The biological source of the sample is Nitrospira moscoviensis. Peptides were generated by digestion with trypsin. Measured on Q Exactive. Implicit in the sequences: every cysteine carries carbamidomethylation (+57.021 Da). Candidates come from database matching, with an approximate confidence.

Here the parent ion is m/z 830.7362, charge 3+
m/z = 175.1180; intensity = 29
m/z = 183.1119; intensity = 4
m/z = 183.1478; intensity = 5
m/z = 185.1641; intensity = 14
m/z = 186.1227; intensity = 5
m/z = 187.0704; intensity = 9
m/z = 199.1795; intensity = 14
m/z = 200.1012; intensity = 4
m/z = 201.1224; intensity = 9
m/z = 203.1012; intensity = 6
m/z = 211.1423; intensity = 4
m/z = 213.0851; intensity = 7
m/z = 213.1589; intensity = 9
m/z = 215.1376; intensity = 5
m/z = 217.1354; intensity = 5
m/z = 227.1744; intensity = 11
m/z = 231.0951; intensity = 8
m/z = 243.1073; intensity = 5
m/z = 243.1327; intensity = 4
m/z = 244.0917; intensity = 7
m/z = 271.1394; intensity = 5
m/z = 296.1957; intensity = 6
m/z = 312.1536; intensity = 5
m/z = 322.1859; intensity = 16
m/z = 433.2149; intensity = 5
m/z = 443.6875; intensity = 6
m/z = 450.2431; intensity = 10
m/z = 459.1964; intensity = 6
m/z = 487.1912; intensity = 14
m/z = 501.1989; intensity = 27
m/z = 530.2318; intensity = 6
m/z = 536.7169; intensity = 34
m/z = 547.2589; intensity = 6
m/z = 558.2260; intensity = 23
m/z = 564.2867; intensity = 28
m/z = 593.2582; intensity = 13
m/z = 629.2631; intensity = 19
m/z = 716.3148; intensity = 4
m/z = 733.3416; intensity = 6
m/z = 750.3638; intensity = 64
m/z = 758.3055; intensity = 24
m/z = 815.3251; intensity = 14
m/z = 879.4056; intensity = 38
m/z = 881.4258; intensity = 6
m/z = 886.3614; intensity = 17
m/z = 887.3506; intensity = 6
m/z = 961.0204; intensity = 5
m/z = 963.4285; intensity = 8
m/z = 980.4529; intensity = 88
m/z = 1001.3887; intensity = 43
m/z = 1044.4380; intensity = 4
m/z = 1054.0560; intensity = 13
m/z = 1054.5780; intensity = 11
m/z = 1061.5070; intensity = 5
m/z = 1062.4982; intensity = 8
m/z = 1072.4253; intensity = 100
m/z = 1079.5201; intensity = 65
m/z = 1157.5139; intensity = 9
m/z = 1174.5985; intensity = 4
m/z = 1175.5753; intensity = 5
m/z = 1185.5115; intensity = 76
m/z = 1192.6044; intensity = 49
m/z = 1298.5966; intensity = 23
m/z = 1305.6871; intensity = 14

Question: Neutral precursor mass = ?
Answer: 2489.187 Da, where the mass equals 3 times (m/z − 1.00728).

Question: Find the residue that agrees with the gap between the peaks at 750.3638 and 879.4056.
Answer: The distance between the peaks is 129.0418, which fits the residue mass of glutamate (E), 129.0426.

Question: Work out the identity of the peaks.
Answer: y_1 (175.12), internal VT-H2O (183.11), internal IV-CO (185.16), b_2 (187.07), internal LI-CO (199.18), internal VT (201.12), internal TE-CO (203.10), internal TE-H2O (213.09), internal IV (213.16), internal LI (227.17), internal TE (231.10), internal NQ (243.11), internal GAD (244.09), y_2 (322.19), y_3-NH3 (433.21), b_9++ (443.69), y_3 (450.24), a_4 (459.20), b_4 (487.19), b_10++ (501.20), a_5 (530.23), b_11++ (536.72), y_4-NH3 (547.26), b_5 (558.23), y_4 (564.29), b_12++ (593.26), b_6 (629.26), y_5-NH3 (733.34), y_5 (750.36), b_7 (758.31), b_8 (815.33), y_6 (879.41), b_9 (886.36), y_7-NH3 (963.43), y_7 (980.45), b_10 (1001.39), a_11 (1044.44), y_8-H2O (1061.51), y_8-NH3 (1062.50), b_11 (1072.43), y_8 (1079.52), a_12 (1157.51), y_9-H2O (1174.60), y_9-NH3 (1175.58), b_12 (1185.51), y_9 (1192.60), b_13 (1298.60), y_10 (1305.69)

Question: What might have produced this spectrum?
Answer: DAYHAAEGADALIIVTEWNQFR
Estimated confidence: secure, 99%
Lower-ranked matches: none in contention

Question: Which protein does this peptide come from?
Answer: UDP-glucose 6-dehydrogenase (udg, A0A0K2GIT0), residues 371 to 392.

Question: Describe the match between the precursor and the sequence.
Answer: The m/z calculates to 830.7398, so the error is -4.3 ppm.